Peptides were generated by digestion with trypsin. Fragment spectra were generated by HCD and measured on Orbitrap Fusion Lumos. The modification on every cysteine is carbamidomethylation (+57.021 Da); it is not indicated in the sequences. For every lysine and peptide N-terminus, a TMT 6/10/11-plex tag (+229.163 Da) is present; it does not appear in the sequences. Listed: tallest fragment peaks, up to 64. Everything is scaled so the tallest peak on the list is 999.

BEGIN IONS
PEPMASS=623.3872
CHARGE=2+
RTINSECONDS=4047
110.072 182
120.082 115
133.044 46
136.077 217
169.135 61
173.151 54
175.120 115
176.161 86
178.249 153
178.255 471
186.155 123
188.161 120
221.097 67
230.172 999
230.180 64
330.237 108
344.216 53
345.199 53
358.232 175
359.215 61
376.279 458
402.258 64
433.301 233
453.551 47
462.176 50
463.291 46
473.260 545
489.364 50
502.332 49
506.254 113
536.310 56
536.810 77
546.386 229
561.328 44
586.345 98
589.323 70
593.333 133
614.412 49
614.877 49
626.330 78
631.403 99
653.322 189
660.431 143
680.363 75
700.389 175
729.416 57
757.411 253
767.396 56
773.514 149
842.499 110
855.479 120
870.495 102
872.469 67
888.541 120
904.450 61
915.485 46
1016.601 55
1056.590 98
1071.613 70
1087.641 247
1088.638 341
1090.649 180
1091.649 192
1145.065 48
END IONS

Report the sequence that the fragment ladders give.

The precursor, m/z 623.3872 with charge state 2+, has neutral mass 1244.760 Da.

The y series goes from the C-terminus, and its starting value is water plus a proton (19.018):
y1 376.279: +357.261 = K(+229.16)
y2 489.364: +113.085 = L/I
y3 546.386: +57.022 = G
y4 660.431: +114.045 = N
y5 773.514: +113.083 = L/I
y6 888.541: +115.027 = D
The gap from the last y ion to the whole peptide (MH+) is 357.23, which corresponds to Q with the terminal +229.16

We read the b series from the N-terminus, starting from a proton (1.007):
b1 358.232: +357.225 = Q with the terminal +229.16
b2 473.260: +115.028 = D
b3 586.345: +113.085 = L/I
b4 700.389: +114.044 = N
b5 757.411: +57.022 = G
b6 870.495: +113.084 = L/I
Gap between the last b ion and the whole peptide (MH+, less water): 357.26 = K(+229.16)

QDINGIK, calculated mass 1244.749 Da, is the peptide that was matched. Note that the steps do not separate L from I.

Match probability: 99%
Matched peaks:
| m/z | ion |
|---|---|
| 230.172 | cleaved tag |
| 330.237 | a1 |
| 358.232 | b1 |
| 376.279 | y1 |
| 473.260 | b2 |
| 489.364 | y2 |
| 546.386 | y3 |
| 586.345 | b3 |
| 614.877 | precursor-NH3++ |
| 660.431 | y4 |
| 700.389 | b4 |
| 729.416 | a5 |
| 757.411 | b5 |
| 773.514 | y5 |
| 842.499 | a6 |
| 870.495 | b6 |
| 888.541 | y6 |